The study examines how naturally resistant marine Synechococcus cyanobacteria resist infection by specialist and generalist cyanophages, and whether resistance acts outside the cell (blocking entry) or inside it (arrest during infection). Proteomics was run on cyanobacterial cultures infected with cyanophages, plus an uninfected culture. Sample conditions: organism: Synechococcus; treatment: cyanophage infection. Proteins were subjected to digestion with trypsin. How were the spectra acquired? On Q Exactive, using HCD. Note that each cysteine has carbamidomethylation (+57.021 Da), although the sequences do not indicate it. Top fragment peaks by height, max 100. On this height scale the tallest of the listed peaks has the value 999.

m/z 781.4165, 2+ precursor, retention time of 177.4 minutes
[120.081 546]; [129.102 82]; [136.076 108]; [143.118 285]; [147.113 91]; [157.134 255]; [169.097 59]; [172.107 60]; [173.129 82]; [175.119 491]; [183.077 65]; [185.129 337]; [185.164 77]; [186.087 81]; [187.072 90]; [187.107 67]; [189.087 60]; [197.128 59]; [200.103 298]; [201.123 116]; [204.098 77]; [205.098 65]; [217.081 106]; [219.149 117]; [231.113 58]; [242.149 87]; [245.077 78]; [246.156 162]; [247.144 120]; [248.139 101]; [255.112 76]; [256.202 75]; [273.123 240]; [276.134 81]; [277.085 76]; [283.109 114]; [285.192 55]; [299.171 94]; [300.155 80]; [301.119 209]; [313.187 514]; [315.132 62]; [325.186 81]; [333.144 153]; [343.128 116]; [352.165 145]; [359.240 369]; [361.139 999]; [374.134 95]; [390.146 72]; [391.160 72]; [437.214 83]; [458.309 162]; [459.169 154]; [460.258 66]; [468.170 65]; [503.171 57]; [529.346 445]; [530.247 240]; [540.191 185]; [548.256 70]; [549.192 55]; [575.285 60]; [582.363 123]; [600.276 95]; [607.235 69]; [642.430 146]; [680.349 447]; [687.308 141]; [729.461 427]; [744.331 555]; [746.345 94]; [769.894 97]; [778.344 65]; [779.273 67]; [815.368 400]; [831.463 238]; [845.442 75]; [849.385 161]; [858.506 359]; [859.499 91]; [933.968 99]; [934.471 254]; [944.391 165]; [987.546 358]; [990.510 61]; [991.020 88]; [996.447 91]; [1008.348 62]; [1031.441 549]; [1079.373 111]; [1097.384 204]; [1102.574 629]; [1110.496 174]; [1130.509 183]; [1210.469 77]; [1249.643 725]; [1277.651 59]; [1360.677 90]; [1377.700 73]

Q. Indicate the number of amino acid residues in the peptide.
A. 14 residues long.

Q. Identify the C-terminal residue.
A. R, arginine.

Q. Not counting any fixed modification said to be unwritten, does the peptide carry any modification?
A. No modification to report.

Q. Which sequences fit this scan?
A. LAQFDEESIAVLAR (99%)

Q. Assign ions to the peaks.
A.
175.119	y(1)
246.156	y(2)
359.240	y(3)
458.309	y(4)
529.346	y(5)
642.430	y(6)
729.461	y(7)
858.506	y(8)
987.546	y(9)
1102.574	y(10)
1249.643	y(11)
1377.700	y(12)
185.129	b(2)
313.187	b(3)
460.258	b(4)
575.285	b(5)
1360.677	y(12)-NH3
680.349	y(12)-H2O^2+
157.134	a(2)
285.192	a(3)
172.107	int AQ-CO
173.129	int SI-CO
189.087	int ES-CO
200.103	int AQ
201.123	int SI
217.081	int ES
245.077	int DE
248.139	int QF-CO
276.134	int QF
391.160	int QFD
120.081	immonium F
Looks chimeric with: M(+15.99)ETTQGDCSALVSEAGSYFDR [z=3] - b(2) 277.085, y(3) 437.214, y(4) 600.276, b(5) 607.235, y(5) 687.308, y(6) 744.331, y(7) 815.368, y(9) 1031.441, b(10) 1097.384, y(10) 1130.509, b(11) 1210.469